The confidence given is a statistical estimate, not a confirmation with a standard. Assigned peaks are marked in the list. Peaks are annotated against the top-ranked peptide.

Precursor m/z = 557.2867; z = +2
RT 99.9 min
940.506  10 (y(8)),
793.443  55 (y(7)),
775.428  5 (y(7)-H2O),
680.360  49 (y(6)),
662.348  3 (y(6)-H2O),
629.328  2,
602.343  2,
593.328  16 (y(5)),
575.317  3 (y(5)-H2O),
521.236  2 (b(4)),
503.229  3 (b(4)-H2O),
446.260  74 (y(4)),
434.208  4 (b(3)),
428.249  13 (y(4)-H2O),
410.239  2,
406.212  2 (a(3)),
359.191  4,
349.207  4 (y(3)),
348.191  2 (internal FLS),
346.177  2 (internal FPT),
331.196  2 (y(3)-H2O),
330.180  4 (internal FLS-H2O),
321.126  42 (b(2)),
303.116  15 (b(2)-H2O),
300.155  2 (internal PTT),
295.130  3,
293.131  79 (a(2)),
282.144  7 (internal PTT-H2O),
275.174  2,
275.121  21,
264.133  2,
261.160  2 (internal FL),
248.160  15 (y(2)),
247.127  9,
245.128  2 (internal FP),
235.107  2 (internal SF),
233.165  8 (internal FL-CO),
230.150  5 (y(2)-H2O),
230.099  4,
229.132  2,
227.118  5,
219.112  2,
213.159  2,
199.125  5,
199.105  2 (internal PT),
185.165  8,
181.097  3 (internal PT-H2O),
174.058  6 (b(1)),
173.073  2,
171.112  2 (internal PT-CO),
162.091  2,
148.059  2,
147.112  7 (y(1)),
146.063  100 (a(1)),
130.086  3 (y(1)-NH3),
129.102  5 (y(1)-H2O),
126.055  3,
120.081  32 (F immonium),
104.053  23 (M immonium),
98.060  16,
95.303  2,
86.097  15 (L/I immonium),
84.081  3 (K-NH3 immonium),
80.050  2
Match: (+26)-M(ox)FLSFPTTK
ID confidence: 90%
Mods: an acetaldehyde adduct on the N-terminus and oxidation on M1; Mass error: +1.1 ppm; Bond coverage: 8 of 8; Observed mass: 1112.559 Da; Stretches of unproven order: none

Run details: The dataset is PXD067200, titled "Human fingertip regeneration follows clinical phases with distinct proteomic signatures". Sample origin: Homo sapiens. Sample conditions: material: wound fluid; clinical group: fingertip amputation wound; treatment: silicone finger cap. Digestion protease: trypsin. What were the spectra measured on? Q Exactive HF.